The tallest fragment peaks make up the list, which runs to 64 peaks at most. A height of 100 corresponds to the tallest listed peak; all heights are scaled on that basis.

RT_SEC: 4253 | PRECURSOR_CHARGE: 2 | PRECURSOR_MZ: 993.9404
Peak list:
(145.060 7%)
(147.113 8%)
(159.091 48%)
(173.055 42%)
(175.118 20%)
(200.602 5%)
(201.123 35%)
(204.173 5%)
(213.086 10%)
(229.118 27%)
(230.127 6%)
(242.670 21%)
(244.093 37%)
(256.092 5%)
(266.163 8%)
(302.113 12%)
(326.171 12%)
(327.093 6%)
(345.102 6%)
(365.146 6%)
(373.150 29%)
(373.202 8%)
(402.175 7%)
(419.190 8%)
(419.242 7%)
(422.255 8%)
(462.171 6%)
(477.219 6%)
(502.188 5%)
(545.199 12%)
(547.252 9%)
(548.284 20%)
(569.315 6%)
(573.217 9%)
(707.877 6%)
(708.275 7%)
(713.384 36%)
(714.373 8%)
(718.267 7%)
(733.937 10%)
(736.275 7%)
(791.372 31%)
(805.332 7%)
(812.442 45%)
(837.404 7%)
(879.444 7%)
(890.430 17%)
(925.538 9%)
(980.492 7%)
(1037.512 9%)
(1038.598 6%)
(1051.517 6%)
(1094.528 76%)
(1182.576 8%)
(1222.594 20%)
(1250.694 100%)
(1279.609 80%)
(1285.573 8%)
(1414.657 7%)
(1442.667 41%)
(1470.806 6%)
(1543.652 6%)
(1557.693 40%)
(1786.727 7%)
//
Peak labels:
175.118 → y1 +R
419.242 → y3 +MI
548.284 → y4 +E
791.372 → y6 +NE
890.430 → y7 +V
1037.512 → y8 +F
1094.528 → y9 +G
1222.594 → y10 +Q
1279.609 → y11 +G
1442.667 → y12 +Y
1557.693 → y13 +D
173.055 → b1 +[Carbamyl]-E
244.093 → b2 +A
545.199 → b4 +WD
708.275 → b5 +Y
145.060 → a1
402.175 → a3
302.113 → int(WD)
373.150 → int(AWD)
159.091 → imm W
Assignment: [Carbamyl]-EAWDYGQGFVNEEMIR, secure
Molecular formula: C87H123N23O29S
Calculated monoisotopic mass: 1985.8578 Da
Taxon: Homo sapiens

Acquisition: Biological source: Homo sapiens. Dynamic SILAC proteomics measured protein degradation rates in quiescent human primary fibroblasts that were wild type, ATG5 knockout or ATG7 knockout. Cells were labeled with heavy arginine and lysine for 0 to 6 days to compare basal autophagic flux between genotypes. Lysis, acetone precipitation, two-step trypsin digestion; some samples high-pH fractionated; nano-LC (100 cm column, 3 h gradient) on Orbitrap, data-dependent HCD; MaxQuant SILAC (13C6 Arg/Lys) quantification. Sample conditions: strain: HCA2-hTert; material: primary fibroblasts; genotype: wild type; treatment: heavy SILAC labeling (13C6 Arg, 13C6 Lys); time: 4 days of labeling; medium: SILAC MEM with 15% dialyzed FBS; setting: confluent quiescent culture; fraction: 3. Fragmented using HCD.